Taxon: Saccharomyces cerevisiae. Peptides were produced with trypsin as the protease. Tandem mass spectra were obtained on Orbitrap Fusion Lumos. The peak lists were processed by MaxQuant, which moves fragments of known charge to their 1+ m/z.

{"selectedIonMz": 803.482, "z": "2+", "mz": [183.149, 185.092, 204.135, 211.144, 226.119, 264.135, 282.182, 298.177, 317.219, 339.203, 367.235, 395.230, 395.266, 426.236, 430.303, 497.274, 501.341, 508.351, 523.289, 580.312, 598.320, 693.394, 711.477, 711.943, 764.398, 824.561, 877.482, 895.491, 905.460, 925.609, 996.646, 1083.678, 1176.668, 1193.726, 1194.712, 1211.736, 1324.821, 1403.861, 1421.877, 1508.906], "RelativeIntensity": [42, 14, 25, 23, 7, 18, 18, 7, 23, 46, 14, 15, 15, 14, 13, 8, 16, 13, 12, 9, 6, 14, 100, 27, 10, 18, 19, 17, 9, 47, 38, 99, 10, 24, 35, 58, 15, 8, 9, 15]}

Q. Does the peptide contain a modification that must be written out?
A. None to report.

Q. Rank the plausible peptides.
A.
* PSPIQSATIPIALLGK (secure)

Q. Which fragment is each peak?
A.
m/z 183.149: int. PI-CO
m/z 185.092: b2
m/z 204.135: y2
m/z 211.144: int. PI
m/z 264.135: b3-H2O
m/z 282.182: int. PIA
m/z 298.177: int. SPI
m/z 317.219: y3
m/z 339.203: int. PIQ
m/z 367.235: a4
m/z 395.230: b4
m/z 395.266: int. IPIA
m/z 426.236: int. SPIQ
m/z 430.303: y4
m/z 497.274: int. PIQSA
m/z 501.341: y5
m/z 508.351: int. PIALL
m/z 523.289: b5
m/z 598.320: int. PIQSAT
m/z 711.477: y7
m/z 764.398: b8-H2O
m/z 824.561: y8
m/z 877.482: b9-H2O
m/z 895.491: b9
m/z 925.609: y9
m/z 996.646: y10
m/z 1083.678: y11
m/z 1176.668: b12
m/z 1193.726: y12-H2O
m/z 1194.712: y12-NH3
m/z 1211.736: y12
m/z 1324.821: y13
m/z 1403.861: y14-H2O
m/z 1421.877: y14
m/z 1508.906: y15

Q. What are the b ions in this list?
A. b2, b4, b5, b9 and b12.

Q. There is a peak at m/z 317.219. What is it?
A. m/z 317.219, ion y3, the last 3 residues (LGK), charge 1+.

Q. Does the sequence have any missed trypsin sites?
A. Count: 0.

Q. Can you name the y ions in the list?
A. y2, y3, y4, y5, y7, y8, y9, y10, y11, y12, y13, y14 and y15.